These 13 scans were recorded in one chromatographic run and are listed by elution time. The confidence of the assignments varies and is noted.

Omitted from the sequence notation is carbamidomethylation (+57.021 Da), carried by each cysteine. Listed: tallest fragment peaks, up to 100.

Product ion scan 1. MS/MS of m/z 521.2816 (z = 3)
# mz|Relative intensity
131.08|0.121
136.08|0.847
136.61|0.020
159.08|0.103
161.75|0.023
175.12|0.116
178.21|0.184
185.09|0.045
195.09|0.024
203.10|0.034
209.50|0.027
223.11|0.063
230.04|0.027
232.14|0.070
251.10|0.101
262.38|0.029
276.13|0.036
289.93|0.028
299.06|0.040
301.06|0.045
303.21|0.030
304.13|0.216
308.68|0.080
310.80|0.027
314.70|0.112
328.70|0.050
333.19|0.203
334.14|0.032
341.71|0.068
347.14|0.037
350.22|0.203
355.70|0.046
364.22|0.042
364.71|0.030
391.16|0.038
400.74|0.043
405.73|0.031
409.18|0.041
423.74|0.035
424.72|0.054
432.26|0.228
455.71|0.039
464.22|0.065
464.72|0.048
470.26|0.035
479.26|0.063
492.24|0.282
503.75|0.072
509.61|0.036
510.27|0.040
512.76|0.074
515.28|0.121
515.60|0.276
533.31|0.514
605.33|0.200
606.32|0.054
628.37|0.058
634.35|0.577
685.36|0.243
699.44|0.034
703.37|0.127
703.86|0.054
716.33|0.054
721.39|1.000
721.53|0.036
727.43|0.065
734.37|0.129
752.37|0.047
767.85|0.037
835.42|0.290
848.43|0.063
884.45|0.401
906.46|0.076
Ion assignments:
y1+	175.12
b6++	328.70
b7-NH3++	355.70
b7++	364.22
b8-H2O++	405.73
b9-H2O++	470.26
b9++	479.26
y4+	492.24
precursor-H2O+++	515.28
precursor-NH3+++	515.60
y5+	605.33
b13-H2O++	685.36
b7+	727.43
y6+	734.37
y7+	835.42
y8+	906.46
Likeliest peptide: TRKGNVATEISTER [90%]
PTMs: none
Mass error: +0.6 ppm
Likely interfering peptide: GTYSTTVTGR [z=2] - b2+ 159.08, y2+ 232.14, y3+ 333.19, b4+ 409.18, y4+ 432.26, y5+ 533.31, y6+ 634.35, y7+ 721.39, y8+ 884.45

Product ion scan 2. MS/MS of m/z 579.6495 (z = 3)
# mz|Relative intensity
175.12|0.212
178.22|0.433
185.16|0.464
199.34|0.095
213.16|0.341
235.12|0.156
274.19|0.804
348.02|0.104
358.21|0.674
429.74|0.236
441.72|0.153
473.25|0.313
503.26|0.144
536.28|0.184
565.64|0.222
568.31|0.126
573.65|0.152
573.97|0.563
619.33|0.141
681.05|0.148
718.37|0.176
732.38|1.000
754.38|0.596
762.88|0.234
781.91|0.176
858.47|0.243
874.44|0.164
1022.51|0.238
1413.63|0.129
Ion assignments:
y1+	175.12
a2+	185.16
b2+	213.16
y2+	274.19
y6++	358.21
b9-NH3++	503.26
precursor-H2O+++	573.65
precursor-NH3+++	573.97
b13++	732.38
y13-NH3++	754.38
y13++	762.88
b14++	781.91
b9+	1022.51
Likeliest peptide: LVGGLHRCEGRVEVR [90%]
PTMs: only the fixed ones
Mass error: +0.2 ppm

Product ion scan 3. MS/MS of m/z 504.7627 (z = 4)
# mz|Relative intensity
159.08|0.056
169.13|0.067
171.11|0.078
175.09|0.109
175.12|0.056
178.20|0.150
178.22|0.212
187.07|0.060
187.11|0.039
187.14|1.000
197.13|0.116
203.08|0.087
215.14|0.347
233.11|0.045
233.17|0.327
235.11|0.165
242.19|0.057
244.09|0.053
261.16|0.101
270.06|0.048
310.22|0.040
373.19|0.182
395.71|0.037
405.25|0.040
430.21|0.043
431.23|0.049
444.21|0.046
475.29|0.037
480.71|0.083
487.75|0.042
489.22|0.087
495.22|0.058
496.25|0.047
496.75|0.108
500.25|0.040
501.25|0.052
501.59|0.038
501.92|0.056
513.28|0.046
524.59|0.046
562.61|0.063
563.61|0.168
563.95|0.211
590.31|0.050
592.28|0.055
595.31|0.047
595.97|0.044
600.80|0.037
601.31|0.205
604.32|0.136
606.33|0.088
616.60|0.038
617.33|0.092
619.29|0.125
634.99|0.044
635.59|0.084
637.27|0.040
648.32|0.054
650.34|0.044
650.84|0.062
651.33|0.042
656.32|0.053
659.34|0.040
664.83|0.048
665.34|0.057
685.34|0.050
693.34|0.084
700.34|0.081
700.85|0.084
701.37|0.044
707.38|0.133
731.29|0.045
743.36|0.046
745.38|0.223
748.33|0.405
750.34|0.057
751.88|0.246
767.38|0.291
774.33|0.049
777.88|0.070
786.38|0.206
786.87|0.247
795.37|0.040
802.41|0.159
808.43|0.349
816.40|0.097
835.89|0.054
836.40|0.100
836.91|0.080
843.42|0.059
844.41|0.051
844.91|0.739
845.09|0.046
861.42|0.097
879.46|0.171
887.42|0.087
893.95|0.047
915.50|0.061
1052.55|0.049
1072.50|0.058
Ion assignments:
internal GE-CO	159.08
internal IG	171.11
internal GE	187.07
a2+	187.14
b2-H2O+	197.13
b2+	215.14
y2+	233.11
internal GEG	244.09
b3-H2O+	310.22
y8++	373.19
precursor-H2O++++	500.25
y15+++	501.59
y15+++ iso1	501.92
y17+++	563.61
y17+++ iso1	563.95
y12++	595.31
y18+++	601.31
y6+	617.33
y19+++	634.99
y13-H2O++	650.34
y13-H2O++ iso1	650.84
b13-NH3++	656.32
y13++	659.34
b13++	664.83
b13++ iso1	665.34
y15-NH3++	743.36
y8+	745.38
y15++	751.88
y9+	802.41
y16++	816.40
y17-H2O++	835.89
y17-NH3++	836.40
y17++	844.91
y10+	915.50
y11+	1052.55
Likeliest peptide: LTIGEGQQHHLGGAKQAGDV [99%]
PTMs: none
Mass error: +1.6 ppm

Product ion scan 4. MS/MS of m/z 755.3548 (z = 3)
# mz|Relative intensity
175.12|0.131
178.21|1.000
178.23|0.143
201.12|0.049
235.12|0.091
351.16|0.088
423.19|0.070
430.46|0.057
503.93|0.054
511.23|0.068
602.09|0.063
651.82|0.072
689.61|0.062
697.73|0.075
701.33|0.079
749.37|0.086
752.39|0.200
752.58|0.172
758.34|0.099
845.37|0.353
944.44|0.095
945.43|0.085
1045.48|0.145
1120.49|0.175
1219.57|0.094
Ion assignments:
y1+	175.12
y5++	351.16
y7++	423.19
b13-H2O++	651.82
y5+	701.33
y6+	758.34
y7+	845.37
y8+	944.44
y9+	1045.48
b11+	1120.49
b12+	1219.57
Likeliest peptide: GTGENYRGDVAVTVSGHTCQR [90%]
PTMs: only the fixed ones
Mass error: +1.1 ppm

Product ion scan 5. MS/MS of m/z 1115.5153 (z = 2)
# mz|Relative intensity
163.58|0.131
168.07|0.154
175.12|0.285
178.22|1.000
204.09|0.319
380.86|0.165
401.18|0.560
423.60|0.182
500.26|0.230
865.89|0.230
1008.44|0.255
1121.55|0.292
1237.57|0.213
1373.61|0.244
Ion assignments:
y1+	175.12
b3+	401.18
b4+	500.26
y16++	865.89
y10+	1008.44
y11+	1121.55
y13+	1373.61
Likeliest peptide: VWDVVEEHDIGCTAGSGKDR [90%]
PTMs: only the fixed ones
Mass error: +1.8 ppm

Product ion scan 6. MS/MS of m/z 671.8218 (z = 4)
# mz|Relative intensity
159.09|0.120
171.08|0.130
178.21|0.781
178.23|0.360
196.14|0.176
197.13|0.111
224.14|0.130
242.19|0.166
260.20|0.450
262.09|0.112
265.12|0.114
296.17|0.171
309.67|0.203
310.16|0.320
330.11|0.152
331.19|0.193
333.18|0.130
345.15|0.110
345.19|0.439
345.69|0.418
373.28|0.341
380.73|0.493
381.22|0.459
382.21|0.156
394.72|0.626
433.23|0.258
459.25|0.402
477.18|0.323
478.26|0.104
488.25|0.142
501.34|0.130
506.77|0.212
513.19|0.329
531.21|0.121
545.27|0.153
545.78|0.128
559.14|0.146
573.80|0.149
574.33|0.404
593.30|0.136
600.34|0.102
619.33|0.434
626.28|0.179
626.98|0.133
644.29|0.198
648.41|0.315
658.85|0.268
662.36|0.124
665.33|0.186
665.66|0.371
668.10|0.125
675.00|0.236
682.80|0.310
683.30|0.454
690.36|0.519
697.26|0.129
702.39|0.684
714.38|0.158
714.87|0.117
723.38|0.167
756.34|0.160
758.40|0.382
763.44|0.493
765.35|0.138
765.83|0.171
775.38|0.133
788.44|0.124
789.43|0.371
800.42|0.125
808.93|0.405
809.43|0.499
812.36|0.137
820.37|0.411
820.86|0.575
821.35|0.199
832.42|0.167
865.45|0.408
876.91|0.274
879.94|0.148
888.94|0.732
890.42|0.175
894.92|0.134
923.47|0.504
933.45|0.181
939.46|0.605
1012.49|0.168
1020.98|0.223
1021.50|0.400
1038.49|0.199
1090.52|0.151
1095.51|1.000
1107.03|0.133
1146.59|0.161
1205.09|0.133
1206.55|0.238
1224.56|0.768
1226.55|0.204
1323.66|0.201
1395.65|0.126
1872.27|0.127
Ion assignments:
imm W	159.09
y3+	333.18
b5-H2O+	513.19
b5+	531.21
y9++	573.80
b6-H2O+	626.28
b6+	644.29
y11++	658.85
y12-NH3++	714.38
y13++	758.40
y14-NH3++	800.42
y14++	808.93
y14++ iso1	809.43
y7+	832.42
y15-H2O++	879.94
y15++	888.94
y16++	939.46
y17-NH3++	1012.49
y17++	1020.98
y9+	1146.59
Likeliest peptide: ESEQGLYTCTAQGIWKNEQKGEK [90%]
PTMs: only the fixed ones
Mass error: +1.2 ppm

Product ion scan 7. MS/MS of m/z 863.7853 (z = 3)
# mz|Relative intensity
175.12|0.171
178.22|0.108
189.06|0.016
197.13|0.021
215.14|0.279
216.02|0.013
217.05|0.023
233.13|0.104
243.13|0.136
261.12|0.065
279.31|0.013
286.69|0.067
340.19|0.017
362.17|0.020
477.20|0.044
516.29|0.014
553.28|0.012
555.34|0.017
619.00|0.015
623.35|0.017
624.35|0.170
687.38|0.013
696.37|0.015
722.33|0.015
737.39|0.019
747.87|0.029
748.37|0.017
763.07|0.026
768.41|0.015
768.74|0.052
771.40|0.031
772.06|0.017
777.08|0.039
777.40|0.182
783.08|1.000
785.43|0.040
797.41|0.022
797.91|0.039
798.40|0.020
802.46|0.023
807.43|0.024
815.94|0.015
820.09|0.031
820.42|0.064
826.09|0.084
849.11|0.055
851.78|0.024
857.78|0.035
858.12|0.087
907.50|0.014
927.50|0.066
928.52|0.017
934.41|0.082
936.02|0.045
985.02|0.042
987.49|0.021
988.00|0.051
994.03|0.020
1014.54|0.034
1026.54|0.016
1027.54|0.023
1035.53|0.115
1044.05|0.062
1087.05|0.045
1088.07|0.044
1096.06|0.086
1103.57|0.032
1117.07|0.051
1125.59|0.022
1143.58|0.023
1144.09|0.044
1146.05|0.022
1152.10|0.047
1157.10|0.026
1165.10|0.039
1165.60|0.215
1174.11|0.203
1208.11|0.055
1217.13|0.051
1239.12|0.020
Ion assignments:
y1+	175.12
a2+	215.14
b2+	243.13
y4++	286.69
b3+	340.19
internal PYT	362.17
internal PYTD	477.20
y8++	516.29
y4-NH3+	555.34
y12++	737.39
y19+++	783.08
y6-NH3+	785.43
y6+	802.46
y20+++	826.09
precursor-H2O+++	857.78
precursor-NH3+++	858.12
y15-NH3++	927.50
y15++	936.02
y16-NH3++	985.02
y8-NH3+	1014.54
y17-NH3++	1035.53
y17++	1044.05
y18-NH3++	1117.07
y18++	1125.59
y19-H2O++	1165.10
y19-NH3++	1165.60
y19++	1174.11
b20++	1208.11
Likeliest peptide: LEPYTDQLRTQVNTQTEQLRR [90%]
PTMs: none
Mass error: +1.3 ppm

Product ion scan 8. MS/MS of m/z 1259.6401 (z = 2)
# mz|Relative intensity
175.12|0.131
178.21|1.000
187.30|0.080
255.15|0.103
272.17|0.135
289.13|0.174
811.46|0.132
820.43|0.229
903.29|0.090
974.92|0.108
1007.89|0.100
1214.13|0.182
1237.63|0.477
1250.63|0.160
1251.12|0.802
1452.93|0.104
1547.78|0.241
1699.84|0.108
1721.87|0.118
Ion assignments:
y1+	175.12
y2-NH3+	255.15
y2+	272.17
internal CK	289.13
b7+	811.46
y7+	820.43
precursor-H2O++	1250.63
precursor-NH3++	1251.12
y14+	1547.78
Likeliest peptide: AVCKPVRCPAPVSFENGIYTPR [60%]; or something unlisted [40%]

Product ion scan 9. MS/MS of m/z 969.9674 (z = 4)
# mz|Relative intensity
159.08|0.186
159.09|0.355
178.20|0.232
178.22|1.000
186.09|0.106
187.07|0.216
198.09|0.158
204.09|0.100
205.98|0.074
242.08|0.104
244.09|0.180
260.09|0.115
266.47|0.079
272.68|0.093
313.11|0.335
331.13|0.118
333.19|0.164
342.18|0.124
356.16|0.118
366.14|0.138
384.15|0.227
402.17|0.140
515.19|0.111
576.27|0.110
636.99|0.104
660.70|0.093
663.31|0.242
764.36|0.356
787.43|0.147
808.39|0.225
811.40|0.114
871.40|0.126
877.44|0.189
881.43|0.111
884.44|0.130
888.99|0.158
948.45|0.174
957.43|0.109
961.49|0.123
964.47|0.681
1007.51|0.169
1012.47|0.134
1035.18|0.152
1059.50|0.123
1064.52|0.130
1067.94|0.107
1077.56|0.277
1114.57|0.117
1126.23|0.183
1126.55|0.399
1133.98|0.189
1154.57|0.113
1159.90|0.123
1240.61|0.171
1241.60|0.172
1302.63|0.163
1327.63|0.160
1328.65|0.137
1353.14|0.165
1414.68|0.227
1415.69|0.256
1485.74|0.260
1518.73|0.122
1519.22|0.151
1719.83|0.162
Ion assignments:
a2+	159.08
imm W	159.09
internal NA	186.09
b2+	187.07
b3+	244.09
internal DGS	260.09
b4-H2O+	313.11
b4+	331.13
y2+	333.19
internal VNAG	342.18
b5-H2O+	384.15
b5+	402.17
y4+	576.27
y5+	663.31
y6+	764.36
y7+	877.44
y8+	964.47
y27+++	1012.47
y29+++	1064.52
y9+	1077.56
y31+++	1126.23
y10+	1240.61
y11+	1327.63
y12+	1414.68
y12+ iso1	1415.69
y13+	1485.74
y15+	1719.83
Likeliest peptide: ADGSAVNAGVETTTPSKQSNNKYAASSYLSLTSDQWK [99%]
PTMs: none
Mass error: -1.2 ppm

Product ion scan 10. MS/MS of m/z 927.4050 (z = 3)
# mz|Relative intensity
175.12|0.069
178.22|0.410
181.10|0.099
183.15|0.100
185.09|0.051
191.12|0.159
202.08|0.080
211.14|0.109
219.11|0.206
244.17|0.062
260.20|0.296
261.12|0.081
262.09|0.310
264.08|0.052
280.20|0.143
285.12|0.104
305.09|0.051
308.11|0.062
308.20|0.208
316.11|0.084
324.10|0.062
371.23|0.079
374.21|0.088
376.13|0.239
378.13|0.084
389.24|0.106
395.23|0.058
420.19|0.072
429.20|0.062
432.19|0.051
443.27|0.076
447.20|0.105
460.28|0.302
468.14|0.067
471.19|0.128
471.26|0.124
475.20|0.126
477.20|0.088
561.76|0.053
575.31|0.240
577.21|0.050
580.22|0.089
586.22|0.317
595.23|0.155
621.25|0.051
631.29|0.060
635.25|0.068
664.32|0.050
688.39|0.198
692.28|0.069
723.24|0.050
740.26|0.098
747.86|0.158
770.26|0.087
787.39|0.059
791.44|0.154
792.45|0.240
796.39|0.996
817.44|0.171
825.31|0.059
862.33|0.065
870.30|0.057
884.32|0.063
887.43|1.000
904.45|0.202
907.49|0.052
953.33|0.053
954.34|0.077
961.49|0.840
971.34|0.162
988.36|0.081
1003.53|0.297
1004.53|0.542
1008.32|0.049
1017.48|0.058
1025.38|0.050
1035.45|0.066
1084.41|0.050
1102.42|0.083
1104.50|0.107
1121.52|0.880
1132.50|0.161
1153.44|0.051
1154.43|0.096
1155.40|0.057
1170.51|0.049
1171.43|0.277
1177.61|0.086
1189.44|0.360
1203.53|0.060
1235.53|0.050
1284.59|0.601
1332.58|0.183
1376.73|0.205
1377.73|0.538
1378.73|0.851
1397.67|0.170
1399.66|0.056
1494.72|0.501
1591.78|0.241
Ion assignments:
internal PL-CO	183.15
internal SP	185.09
a2+	191.12
internal SN	202.08
internal PL	211.14
b2+	219.11
y2+	260.20
internal CGS	305.09
internal CF	308.11
internal PPL	308.20
internal DAE	316.11
internal YC	324.10
y3-H2O+	371.23
internal PLY	374.21
y3+	389.24
internal SPPL	395.23
b4+	420.19
internal EIDA	429.20
y4+	460.28
internal CCF	468.14
internal PPLY	471.26
y5+	575.31
b5+	580.22
internal PPLYC	631.29
y6+	688.39
b6-NH3+	723.24
b6+	740.26
y13++	747.86
y14-H2O++	787.39
y14++	796.39
y7+	817.44
b7-NH3+	870.30
y8-NH3+	887.43
y9+	961.49
b8-NH3+	971.34
b8+	988.36
b9-H2O+	1084.41
b9+	1102.42
y10-NH3+	1104.50
y10+	1121.52
b10-H2O+	1171.43
b10+	1189.44
y11+	1284.59
y12+	1397.67
y13+	1494.72
y14+	1591.78
Likeliest peptide: FASNCCFTNSPPLYCGSEIDAELK [99%]
PTMs: only the fixed ones
Mass error: +0.1 ppm

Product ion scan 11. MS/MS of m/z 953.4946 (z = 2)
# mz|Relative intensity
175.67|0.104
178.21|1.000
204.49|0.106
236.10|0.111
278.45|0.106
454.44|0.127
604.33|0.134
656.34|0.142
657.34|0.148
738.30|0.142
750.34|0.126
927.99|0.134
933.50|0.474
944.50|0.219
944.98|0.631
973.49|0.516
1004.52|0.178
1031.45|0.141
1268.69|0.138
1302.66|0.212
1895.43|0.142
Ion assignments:
y6+	604.33
y9+	933.50
precursor-H2O++	944.50
precursor-NH3++	944.98
b8+	973.49
b11+	1302.66
Likeliest peptide: RIFSPWADLSELSATGR [60%]; or something unlisted [40%]

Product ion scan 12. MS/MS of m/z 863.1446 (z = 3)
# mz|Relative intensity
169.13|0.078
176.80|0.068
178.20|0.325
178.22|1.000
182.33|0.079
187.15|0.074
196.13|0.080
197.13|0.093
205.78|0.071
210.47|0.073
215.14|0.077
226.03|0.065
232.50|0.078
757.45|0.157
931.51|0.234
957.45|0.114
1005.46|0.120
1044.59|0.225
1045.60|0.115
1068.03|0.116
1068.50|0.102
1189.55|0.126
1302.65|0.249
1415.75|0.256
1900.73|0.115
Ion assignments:
y7+	757.45
y9+	931.51
b9+	1005.46
y10+	1044.59
b11+	1189.55
b12+	1302.65
b13+	1415.75
Likeliest peptide: MFSEPARADIALLKLSSPAIITDK [90%]
PTMs: none
Mass error: +1.1 ppm

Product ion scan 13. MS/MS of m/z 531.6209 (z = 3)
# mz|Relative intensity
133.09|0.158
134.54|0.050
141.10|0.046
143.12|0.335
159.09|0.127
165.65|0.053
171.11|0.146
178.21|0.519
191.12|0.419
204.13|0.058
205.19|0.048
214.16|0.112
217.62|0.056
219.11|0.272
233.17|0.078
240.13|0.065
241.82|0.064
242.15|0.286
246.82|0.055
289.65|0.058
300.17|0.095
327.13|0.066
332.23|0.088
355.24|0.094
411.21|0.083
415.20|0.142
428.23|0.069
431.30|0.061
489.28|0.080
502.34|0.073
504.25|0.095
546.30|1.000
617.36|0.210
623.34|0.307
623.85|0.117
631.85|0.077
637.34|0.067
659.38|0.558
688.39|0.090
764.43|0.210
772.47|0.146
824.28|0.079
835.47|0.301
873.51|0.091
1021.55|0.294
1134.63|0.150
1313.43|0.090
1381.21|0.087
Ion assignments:
a2+	143.12
b2+	171.11
b3-H2O+	240.13
y4+	489.28
y5+	546.30
y6+	659.38
y7+	772.47
y8+	873.51
Likeliest peptide: AVSMPSFTILGSNIR [90%]
PTMs: none
Mass error: +1.0 ppm
Likely interfering peptide: AFIQLWAFDAVKGK [z=3] - y2+ 204.13, b2+ 219.11, y3+ 332.23, y4+ 431.30, y6+ 617.36, y7+ 764.43, y8+ 835.47, y9+ 1021.55, y10+ 1134.63

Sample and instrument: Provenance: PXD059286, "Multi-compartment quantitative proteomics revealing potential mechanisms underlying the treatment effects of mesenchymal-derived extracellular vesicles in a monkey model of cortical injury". The sample is from Macaca mulatta. Sample conditions: material: depleted plasma; health: cortical injury of primary motor cortex; time: 14 days after injury (before second infusion). The digestion used trypsin. Data were collected with HCD fragmentation on Orbitrap Fusion Lumos.